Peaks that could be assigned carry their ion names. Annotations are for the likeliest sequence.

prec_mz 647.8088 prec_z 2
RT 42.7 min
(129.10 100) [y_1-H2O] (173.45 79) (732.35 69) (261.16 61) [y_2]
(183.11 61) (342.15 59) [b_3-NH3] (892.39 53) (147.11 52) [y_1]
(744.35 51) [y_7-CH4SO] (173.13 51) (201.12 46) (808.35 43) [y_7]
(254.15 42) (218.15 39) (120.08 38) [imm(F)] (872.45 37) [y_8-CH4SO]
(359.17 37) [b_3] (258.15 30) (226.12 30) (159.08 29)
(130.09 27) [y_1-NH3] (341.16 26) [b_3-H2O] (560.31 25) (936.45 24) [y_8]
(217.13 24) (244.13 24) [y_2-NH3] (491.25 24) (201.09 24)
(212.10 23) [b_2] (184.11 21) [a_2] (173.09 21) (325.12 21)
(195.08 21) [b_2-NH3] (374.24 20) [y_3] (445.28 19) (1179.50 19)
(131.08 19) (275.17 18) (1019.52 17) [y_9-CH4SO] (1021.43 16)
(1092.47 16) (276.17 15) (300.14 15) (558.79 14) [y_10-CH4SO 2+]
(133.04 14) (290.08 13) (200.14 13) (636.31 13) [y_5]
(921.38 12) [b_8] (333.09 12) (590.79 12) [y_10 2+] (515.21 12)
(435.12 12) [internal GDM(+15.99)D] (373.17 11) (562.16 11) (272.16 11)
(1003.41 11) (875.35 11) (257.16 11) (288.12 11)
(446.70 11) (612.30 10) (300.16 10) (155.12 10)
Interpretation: NPFKGDM(+15.99)DINK
Confidence in the match: high
Modified residues: oxidation on M7; Calculated monoisotopic mass: 1293.6023 Da

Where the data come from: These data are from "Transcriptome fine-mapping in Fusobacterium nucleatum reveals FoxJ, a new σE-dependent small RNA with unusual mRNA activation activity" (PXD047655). Sampled organism(s): Fusobacterium nucleatum subsp. nucleatum ATCC 23726. Conditions of this sample: strain: ATCC 23726; material: cells; genome: NZ_CP028109.1. Digestion was done with trypsin. Fragment spectra were generated by HCD and measured on Orbitrap Fusion.